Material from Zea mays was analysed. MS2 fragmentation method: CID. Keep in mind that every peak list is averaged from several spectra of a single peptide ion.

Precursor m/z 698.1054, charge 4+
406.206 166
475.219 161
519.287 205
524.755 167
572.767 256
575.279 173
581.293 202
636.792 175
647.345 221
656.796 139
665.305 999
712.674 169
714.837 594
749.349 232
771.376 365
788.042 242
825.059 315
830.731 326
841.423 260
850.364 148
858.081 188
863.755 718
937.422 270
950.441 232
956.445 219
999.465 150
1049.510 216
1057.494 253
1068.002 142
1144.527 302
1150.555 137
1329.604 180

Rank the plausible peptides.
* TVVQVQHNEGGVLVGQSTDGHQLC(cam)VK: confident, 99%

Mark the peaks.
406.206 [y3], 519.287 [y4], 572.767 [y10^2], 575.279 [b11^2], 636.792 [y11^2], 647.345 [y5], 656.796 [y12-NH3^2], 665.305 [y12^2], 714.837 [y13^2], 771.376 [y14^2], 788.042 [y22^3], 830.731 [y23^3], 841.423 [y7], 863.755 [y24^3], 956.445 [y8], 999.465 [y19^2], 1057.494 [y9], 1068.002 [y20^2], 1144.527 [y10], 1329.604 [y12]

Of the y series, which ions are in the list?
y3, y4, y5, y7, y8, y9, y10, y11, y12, y13, y14, y19, y20, y22, y23 and y24.